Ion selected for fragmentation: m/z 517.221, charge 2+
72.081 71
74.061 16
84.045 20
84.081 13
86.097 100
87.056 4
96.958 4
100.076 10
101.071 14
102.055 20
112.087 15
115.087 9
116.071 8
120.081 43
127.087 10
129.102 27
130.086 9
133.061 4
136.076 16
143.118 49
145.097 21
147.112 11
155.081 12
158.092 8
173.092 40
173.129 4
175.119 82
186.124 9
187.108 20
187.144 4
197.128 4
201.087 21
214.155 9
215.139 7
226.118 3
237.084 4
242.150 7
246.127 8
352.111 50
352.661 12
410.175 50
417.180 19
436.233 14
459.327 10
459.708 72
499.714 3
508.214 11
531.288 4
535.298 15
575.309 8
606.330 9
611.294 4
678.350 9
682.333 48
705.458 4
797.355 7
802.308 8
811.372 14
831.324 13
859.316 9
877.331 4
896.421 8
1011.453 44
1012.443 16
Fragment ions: 175.119 y1 +R, 682.333 y5, 797.355 y6 +D, 896.421 y7 +V, 237.084 b2 +D[+21.9819]V, 352.111 b3 +D, 158.092 y1-NH3, 508.214 parent-H2O^2, 72.081 immonium V, 86.097 immonium L/I, 112.087 immonium R-NH3, 136.076 immonium Y
Best candidate: DVDC[+57.0215]AYLR with a sodium ion in place of a proton (+21.982 Da); the site is not settled (very likely)

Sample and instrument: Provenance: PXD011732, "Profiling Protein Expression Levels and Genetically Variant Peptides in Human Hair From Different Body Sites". This sample is of Homo sapiens origin. The digestion used trypsin. Fragmentation by HCD; spectra measured on Q Exactive.